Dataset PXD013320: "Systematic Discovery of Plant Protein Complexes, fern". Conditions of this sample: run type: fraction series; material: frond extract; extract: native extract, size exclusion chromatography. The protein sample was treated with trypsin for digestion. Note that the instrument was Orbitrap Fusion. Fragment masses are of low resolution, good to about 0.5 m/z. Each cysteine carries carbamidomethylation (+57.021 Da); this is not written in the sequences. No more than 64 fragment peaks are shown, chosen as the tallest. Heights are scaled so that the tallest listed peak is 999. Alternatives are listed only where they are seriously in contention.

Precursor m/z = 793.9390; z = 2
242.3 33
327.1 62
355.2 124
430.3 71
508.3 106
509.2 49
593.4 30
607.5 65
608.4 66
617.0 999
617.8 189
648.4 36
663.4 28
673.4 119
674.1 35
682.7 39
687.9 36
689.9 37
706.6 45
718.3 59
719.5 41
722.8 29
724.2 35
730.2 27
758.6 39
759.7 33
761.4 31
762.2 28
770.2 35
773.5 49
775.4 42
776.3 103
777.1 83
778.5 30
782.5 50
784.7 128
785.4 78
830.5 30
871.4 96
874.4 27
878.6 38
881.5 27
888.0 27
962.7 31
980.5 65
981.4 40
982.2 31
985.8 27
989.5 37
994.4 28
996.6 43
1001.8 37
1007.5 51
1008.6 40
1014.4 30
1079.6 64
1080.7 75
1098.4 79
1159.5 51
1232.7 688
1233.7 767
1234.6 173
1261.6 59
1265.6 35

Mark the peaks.
242.3  b3
327.1  a4
355.2  b4
508.3  y3
607.5  y4
617.0  y10++
673.4  y11++
782.5  a8
784.7  precursor-H2O++
878.6  y7
881.5  b9
980.5  b10
981.4  b10 isotope
989.5  y8-H2O
1007.5  y8
1008.6  y8 isotope
1079.6  b11
1232.7  y10
1265.6  b12

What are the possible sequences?
AGLIPQETAVVWFR [99%]

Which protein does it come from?
Chlorophyll a-b binding protein, chloroplastic (KP509_18G011900, A0A8T2SPL5), residues 138 to 151.